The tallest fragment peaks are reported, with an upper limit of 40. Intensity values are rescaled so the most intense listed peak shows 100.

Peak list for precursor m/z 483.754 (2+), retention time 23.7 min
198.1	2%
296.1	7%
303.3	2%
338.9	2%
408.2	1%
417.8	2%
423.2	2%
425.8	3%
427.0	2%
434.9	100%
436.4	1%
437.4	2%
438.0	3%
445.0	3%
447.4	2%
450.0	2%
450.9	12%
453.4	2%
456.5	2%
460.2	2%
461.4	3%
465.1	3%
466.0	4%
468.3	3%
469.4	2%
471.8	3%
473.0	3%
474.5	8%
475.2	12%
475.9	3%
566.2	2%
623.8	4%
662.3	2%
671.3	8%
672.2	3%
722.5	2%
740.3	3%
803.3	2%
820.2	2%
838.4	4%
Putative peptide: KS[Phospho]PLSVQK (0.60); KS[Phospho]LPKADK (0.35)
More than one peptide fits the precursor and some of the fragments.
Precursor neutral mass: 965.493 Da
Ions assigned for the leading candidate:
198.1	2% "b2-H3PO4"
296.1	7% "b2"
303.3	2% "?"
338.9	2% "?"
408.2	1% "b4-H3PO4"
417.8	2% "?"
423.2	2% "?"
425.8	3% "?"
427.0	2% "?"
434.9	100% "prec-H3PO4++"
436.4	1% "?"
437.4	2% "?"
438.0	3% "?"
445.0	3% "?"
447.4	2% "?"
450.0	2% "?"
450.9	12% "?"
453.4	2% "?"
456.5	2% "?"
460.2	2% "?"
461.4	3% "y4"
465.1	3% "?"
466.0	4% "?"
468.3	3% "?"
469.4	2% "?"
471.8	3% "?"
473.0	3% "?"
474.5	8% "?"
475.2	12% "?"
475.9	3% "?"
566.2	2% "?"
623.8	4% "?"
662.3	2% "?"
671.3	8% "?"
672.2	3% "?"
722.5	2% "b7-H3PO4"
740.3	3% "y7-H3PO4"
803.3	2% "?"
820.2	2% "?"
838.4	4% "y7"

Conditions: This one is from Mus musculus. Digestion was done with trypsin. The mass spectrometer used was LTQ Orbitrap, with CID as the fragmentation method. Fragment masses are of low resolution, good to about 0.5 m/z.